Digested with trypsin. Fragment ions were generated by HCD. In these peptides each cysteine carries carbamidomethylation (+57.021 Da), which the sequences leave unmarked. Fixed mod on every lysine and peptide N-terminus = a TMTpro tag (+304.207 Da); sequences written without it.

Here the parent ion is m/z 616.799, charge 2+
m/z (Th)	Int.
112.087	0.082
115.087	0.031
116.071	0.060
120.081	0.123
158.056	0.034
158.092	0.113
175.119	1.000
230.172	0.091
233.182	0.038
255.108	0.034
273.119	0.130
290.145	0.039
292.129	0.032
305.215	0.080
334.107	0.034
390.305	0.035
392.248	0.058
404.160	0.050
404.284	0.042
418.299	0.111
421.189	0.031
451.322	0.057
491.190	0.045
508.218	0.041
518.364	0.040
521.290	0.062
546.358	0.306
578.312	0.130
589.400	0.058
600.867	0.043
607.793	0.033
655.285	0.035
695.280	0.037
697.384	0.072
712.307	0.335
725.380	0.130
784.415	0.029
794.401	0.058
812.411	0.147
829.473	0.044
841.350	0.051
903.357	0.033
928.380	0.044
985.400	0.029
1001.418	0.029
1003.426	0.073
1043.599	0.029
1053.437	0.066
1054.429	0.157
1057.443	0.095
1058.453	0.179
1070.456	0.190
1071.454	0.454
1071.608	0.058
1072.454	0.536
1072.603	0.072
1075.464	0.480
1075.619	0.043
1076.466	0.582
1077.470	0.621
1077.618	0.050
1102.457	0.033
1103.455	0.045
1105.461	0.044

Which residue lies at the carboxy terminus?
Residue: arginine (R).

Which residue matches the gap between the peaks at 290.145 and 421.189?
The spacing comes out at 131.044. That corresponds to methionine (M), residue mass 131.040.

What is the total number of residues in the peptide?
Residue count: 8.

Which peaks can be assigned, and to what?
175.119: y1
290.145: y2
421.189: y3
508.218: y4
655.285: y5
712.307: y6
841.350: y7
392.248: b1
521.290: b2
578.312: b3
725.380: b4
812.411: b5
158.092: y1-NH3
273.119: y2-NH3
404.160: y3-NH3
491.190: y4-NH3
695.280: y6-NH3
794.401: b5-H2O
697.384: a4
784.415: a5
607.793: parent-H2O^2+
292.129: int(GFS)
334.107: int(SMD)
112.087: imm R-NH3
120.081: imm F
305.215: cleaved tag

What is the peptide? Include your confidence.
SEGFSMDR
Estimated probability: 99%